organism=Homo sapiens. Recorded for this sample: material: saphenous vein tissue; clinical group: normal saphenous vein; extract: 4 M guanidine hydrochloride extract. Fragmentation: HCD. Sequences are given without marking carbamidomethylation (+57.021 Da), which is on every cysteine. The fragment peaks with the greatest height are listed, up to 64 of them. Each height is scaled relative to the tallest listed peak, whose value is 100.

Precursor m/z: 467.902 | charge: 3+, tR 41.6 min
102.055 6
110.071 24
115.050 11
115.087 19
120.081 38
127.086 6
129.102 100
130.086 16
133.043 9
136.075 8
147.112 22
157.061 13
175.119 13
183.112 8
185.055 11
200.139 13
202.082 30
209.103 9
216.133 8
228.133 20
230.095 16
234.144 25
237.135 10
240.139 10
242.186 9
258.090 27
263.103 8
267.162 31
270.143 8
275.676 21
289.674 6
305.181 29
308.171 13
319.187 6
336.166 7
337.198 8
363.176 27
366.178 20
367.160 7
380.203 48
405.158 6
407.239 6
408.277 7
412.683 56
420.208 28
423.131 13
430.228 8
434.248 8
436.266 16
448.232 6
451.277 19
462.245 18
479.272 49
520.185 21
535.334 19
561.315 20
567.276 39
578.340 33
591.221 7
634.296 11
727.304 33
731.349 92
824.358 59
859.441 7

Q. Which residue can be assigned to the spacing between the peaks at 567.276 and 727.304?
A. The residue mass of cysteine (C) with carbamidomethylation is 160.031, which matches the gap of 160.028.

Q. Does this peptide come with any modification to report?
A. Yes, modified as follows: carbamylation on the N-terminus.

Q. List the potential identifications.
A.
- (carb)-KAHVVPCFDASK, very strong

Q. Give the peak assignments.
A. 129.102 is y(1)-H2O+ | 824.358 is y(7)+ | 412.683 is y(7)++ | 479.272 is b(4)+ | 380.203 is b(3)+ | 567.276 is y(5)+ | 120.081 is imm(F) | 727.304 is y(6)+ | 578.340 is b(5)+ | 305.181 is y(3)+ | 420.208 is y(4)+ | 363.176 is b(3)-NH3+ | 258.090 is internal PC | 234.144 is y(2)+ | 110.071 is imm(H) | 147.112 is y(1)+ | 520.185 is internal PCFD | 561.315 is b(5)-NH3+ | 451.277 is a(4)+ | 462.245 is b(4)-NH3+ | 130.086 is y(1)-NH3+ | 230.095 is internal PC-CO | 308.171 is internal AHV | 423.131 is internal CFD | 237.135 is internal HV | 240.139 is b(4)++ | 209.103 is internal AH | 133.043 is imm(C(cam)) | 216.133 is y(2)-H2O+ | 263.103 is internal FD | 591.221 is internal PCFDA | 407.239 is internal AHVV | 289.674 is b(5)++ | 405.158 is internal PCF

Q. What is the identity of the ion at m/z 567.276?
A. The peak at m/z 567.276 is assigned to y(5)+, which represents the last 5 residues (FDASK), charge 1+.

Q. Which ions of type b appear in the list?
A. b3, b4 and b5.

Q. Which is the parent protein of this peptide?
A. Filamin-A (FLNA, P21333), residues 1151 to 1162.